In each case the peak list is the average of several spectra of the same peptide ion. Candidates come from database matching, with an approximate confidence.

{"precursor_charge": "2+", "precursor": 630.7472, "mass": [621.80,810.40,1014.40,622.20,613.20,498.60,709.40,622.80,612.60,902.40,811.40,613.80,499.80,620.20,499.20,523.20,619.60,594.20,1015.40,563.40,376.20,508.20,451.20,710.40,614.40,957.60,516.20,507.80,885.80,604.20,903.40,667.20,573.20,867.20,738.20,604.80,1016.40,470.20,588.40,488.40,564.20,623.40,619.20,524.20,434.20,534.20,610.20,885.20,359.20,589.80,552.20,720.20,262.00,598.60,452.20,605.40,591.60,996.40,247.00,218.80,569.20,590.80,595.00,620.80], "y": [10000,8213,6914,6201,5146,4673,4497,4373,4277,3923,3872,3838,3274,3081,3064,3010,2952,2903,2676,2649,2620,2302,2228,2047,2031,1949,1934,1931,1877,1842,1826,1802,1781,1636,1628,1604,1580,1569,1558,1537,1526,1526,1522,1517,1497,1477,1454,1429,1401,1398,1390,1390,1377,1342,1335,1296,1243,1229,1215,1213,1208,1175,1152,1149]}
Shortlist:
1. DMGM[Oxidation]TDAFNDK - near certain, 99%
Elemental formula: C50H77N13O21S2; Explained intensity: 43%; Backbone bonds with an ion: 9 of 10; Residues whose order the peaks leave open: D10-K11
Ion assignments: 621.80 = p-H2O++, 810.40 = y7, 1014.40 = y9, 709.40 = y6, 811.40 = y7 isotope, 523.20 = y4, 594.20 = y5, 1015.40 = y9 isotope, 376.20 = y3, 451.20 = b4, 710.40 = y6 isotope, 957.60 = y8, 507.80 = y9++, 667.20 = b6, 573.20 = y10++, 738.20 = b7, 534.20 = b5-H2O, 885.20 = b8, 359.20 = y3-NH3, 552.20 = b5, 720.20 = b7-H2O, 262.00 = y2, 996.40 = y9-H2O, 247.00 = b2

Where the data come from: The analysed material came from Danio rerio. Fragmentation method: CID. Fragment masses are of low resolution, good to about 0.5 m/z.